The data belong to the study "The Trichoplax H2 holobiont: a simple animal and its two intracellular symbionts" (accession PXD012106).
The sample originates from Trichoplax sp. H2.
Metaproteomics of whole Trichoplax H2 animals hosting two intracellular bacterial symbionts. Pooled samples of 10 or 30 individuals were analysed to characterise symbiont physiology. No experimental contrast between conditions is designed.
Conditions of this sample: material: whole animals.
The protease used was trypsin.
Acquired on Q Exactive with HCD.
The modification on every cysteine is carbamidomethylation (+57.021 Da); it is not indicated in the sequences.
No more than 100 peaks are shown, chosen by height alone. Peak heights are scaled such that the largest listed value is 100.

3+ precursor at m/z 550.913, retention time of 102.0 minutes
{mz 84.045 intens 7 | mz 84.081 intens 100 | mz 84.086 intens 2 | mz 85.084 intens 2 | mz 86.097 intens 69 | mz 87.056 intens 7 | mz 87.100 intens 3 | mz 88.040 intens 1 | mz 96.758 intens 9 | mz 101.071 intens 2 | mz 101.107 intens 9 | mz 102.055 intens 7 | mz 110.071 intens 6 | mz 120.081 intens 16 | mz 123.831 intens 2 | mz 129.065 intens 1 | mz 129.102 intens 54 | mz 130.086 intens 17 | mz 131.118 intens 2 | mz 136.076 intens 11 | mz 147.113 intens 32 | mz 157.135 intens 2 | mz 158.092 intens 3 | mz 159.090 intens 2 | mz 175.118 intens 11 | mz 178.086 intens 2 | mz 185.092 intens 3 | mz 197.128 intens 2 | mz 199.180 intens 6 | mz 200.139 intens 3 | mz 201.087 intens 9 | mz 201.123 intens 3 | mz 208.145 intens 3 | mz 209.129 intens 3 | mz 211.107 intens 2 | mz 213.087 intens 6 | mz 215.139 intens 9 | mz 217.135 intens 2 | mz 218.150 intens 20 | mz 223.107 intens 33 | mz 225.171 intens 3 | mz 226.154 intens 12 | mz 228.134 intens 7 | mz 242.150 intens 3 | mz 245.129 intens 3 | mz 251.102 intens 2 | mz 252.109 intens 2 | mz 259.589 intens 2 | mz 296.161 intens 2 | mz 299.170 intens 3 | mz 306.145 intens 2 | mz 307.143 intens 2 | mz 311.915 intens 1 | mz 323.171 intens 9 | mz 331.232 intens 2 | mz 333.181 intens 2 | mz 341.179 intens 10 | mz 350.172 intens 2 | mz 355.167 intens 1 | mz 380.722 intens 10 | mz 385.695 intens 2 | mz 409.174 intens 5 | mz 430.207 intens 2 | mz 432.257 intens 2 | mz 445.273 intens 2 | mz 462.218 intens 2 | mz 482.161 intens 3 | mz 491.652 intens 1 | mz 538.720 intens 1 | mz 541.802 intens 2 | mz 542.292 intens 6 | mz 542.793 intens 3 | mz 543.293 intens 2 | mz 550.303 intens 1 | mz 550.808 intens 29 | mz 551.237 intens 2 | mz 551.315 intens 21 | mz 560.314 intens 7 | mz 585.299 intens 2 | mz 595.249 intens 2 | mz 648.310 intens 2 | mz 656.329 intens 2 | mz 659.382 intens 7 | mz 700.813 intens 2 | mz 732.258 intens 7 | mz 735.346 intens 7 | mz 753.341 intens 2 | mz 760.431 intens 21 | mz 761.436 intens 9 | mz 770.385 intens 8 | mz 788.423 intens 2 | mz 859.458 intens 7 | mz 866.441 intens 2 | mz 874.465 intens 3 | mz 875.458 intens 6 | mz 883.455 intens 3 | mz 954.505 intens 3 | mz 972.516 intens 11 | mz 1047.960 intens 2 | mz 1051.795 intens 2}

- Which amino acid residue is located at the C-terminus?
  Lysine [K].

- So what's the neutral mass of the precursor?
  The calculation (m/z − 1.00728) × 3 returns 1649.717 Da.

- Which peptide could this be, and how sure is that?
  SYDDHNIASSVEDAK
Conf.: high
Also possible: none close

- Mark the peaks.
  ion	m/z
imm(K-NH3)	84.081
imm(L/I)	86.097
y1-H2O	129.102
a2	223.107
y1	147.113
y2	218.150
y1-NH3	130.086
imm(Y)	136.076
imm(K)	101.107
imm(N)	87.056
imm(E-H2O)	84.045
y7	735.346
imm(E)	102.055
b6	732.258
imm(H)	110.071
y2-H2O	200.139
int. NIA	299.170
int. DDHN	482.161
y2-NH3	201.123
imm(L/I) M+1	87.100
imm(K-NH3) M+1	85.084
y4	462.218
b2	251.102
y3	333.181
y13++	700.813
b11++	595.249
y6	648.310
imm(D)	88.040
Likely interfering peptide: KPDPFANLAK (2+), giving b2 226.154, y3 331.232, b3 341.179, y4 445.273, b5 585.299, y7 760.431, b7 770.385, y8 875.458, b9 954.505, y9 972.516